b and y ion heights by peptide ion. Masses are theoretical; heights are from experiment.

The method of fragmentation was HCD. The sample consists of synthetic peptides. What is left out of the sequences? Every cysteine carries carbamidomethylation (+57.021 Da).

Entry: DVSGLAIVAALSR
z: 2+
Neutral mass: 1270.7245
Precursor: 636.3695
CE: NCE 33
m/z,Relative intensity,Ion
1057.636,50,y11
970.604,24,y10
913.583,12,y9
800.499,100,y8
729.462,70,y7
656.361,5,b7
616.378,77,y6
543.277,18,b6
517.309,45,y5
472.240,12,b5
446.272,17,y4
375.235,8,y3
359.156,16,b4
302.135,6,b3
262.151,8,y2
215.103,34,b2
175.119,5,y1

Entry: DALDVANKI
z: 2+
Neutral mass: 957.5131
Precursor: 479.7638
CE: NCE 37
m/z,Relative intensity,Ion
772.456,10,y7
659.372,38,y6
544.345,26,y5
514.251,2,b5
445.277,38,y4
415.182,16,b4
374.240,30,y3
300.155,16,b3
260.197,56,y2
187.071,100,b2
132.102,11,y1

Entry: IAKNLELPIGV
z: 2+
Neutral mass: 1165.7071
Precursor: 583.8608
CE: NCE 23
m/z,Relative intensity,Ion
1053.630,7,y10
1049.635,8,b10
992.614,36,b9
982.593,15,y9
879.530,7,b8
782.477,100,b7
669.393,28,b6
627.371,5,y6
540.350,10,b5
525.321,16,b10(2+)
498.329,28,y5
496.811,18,b9(2+)
440.269,50,b8(2+)
427.266,3,b4
391.742,4,b7(2+)
385.245,97,y4
313.223,1,b3
288.192,5,y3
185.128,8,b2
175.108,30,y2
118.086,5,y1

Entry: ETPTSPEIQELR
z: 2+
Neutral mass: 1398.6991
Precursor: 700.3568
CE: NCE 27
m/z,Relative intensity,Ion
1169.616,11,y10
1072.563,6,y9
971.516,16,y8
884.484,45,y7
787.431,2,y6
658.388,3,y5
635.836,3,y11(2+)
585.312,100,y10(2+)
545.304,5,y4
516.230,2,b5
486.261,7,y8(2+)
442.745,6,y7(2+)
417.246,2,y3
288.203,3,y2
231.098,4,b2
175.119,2,y1

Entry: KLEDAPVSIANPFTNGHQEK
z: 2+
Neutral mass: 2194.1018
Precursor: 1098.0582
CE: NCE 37
m/z,Relative intensity,Ion
1638.823,38,y15
1442.702,22,y13
1242.586,20,y11
1171.549,27,y10
1138.610,13,b11
1057.506,100,y9
953.530,13,b9
813.385,37,y7
753.414,19,b7
712.337,41,y6
598.294,42,y5
557.293,60,b5
541.273,41,y4
486.256,37,b4
404.214,14,y3
371.229,61,b3

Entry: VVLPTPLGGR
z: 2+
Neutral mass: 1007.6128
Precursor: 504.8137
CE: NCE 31
m/z,Relative intensity,Ion
909.552,1,y9
810.483,22,y8
697.399,100,y7
600.346,9,y6
499.299,32,y5
405.745,15,y8(2+)
402.246,1,y4
349.203,21,y7(2+)
312.228,6,b3
300.677,3,y6(2+)
289.162,2,y3
250.153,10,y5(2+)
199.144,55,b2
175.119,2,y1

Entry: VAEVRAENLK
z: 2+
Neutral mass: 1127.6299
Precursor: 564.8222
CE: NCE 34
m/z,Relative intensity,Ion
1029.569,15,y9
982.532,54,b9
958.532,15,y8
869.448,41,b8
829.489,11,y7
755.405,16,b7
515.288,15,y9(2+)
479.769,7,y8(2+)
415.248,9,y7(2+)
374.240,7,y3
260.197,11,y2
171.113,21,b2
147.113,100,y1

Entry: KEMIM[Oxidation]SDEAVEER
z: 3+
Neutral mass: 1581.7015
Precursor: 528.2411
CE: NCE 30
m/z,Relative intensity,Ion
1051.443,22,b9
980.406,27,b8
934.411,23,y8
851.364,26,b7
847.379,11,y7
736.337,7,b6
732.352,46,y6
649.305,21,b5
603.310,93,y5
597.769,1,y10(2+)
541.227,2,y9(2+)
532.273,100,y4
502.269,62,b4
490.707,3,b8(2+)
433.204,100,y3
426.186,5,b7(2+)
389.185,15,b3
368.672,3,b6(2+)
325.156,21,b5(2+)
304.162,40,y2
302.158,4,y5(2+)
266.640,13,y4(2+)
258.145,9,b2
175.119,18,y1

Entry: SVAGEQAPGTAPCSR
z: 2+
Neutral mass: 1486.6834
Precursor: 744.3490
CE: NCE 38
m/z,Relative intensity,Ion
1301.590,4,y13
1230.553,5,y12
1173.532,2,y11
1044.489,10,y10
916.431,23,y9
898.427,2,b10
845.393,100,y8
748.341,7,y7
691.319,3,y6
643.305,2,b7
590.271,8,y5
572.267,1,b6
519.234,21,y4
444.209,2,b5
423.200,3,y8(2+)
422.182,1,y3
315.166,2,b4
262.151,2,y2
258.145,4,b3
187.108,13,b2
175.119,4,y1

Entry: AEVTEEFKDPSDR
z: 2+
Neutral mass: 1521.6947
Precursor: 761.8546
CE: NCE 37
m/z,Relative intensity,Ion
1322.622,2,y11
1223.554,7,y10
1122.506,6,y9
1049.479,2,b9
993.464,7,y8
864.421,9,y7
717.353,7,y6
661.815,1,y11(2+)
659.288,1,b6
612.281,3,y10(2+)
589.258,7,y5
561.757,1,y9(2+)
530.246,1,b5
474.231,100,y4
401.203,3,b4
377.178,1,y3
300.155,6,b3
201.087,32,b2
175.119,18,y1

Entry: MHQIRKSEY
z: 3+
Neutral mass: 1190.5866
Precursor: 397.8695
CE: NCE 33
m/z,Relative intensity,Ion
923.495,45,y7
795.436,39,y6
682.352,11,y5
666.350,2,b5
530.780,100,y8(2+)
526.251,6,y4
505.764,5,b8(2+)
462.251,18,y7(2+)
441.242,8,b7(2+)
397.726,4,b6(2+)
397.165,10,b3
333.679,4,b5(2+)
269.107,60,b2
182.081,54,y1

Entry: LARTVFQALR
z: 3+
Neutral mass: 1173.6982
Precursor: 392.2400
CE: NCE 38
m/z,Relative intensity,Ion
834.483,4,y7
733.436,3,y6
688.414,10,b6
634.367,17,y5
541.346,44,b5
531.314,18,y9(2+)
495.796,4,y8(2+)
487.299,57,y4
442.277,42,b4
359.240,87,y3
341.230,34,b3
288.203,29,y2
271.176,27,b5(2+)
221.642,2,b4(2+)
185.128,14,b2
175.119,100,y1

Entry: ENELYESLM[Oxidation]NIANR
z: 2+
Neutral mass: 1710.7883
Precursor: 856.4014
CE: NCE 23
m/z,Relative intensity,Ion
1339.667,20,y11
1226.583,85,y10
1125.477,13,b9
1063.520,100,y9
934.477,72,y8
734.361,35,y6
649.283,12,b5
613.795,10,y10(2+)
587.326,23,y5
486.219,30,b4
473.283,12,y4
373.135,34,b3
360.199,66,y3
289.162,37,y2
244.093,16,b2
175.119,22,y1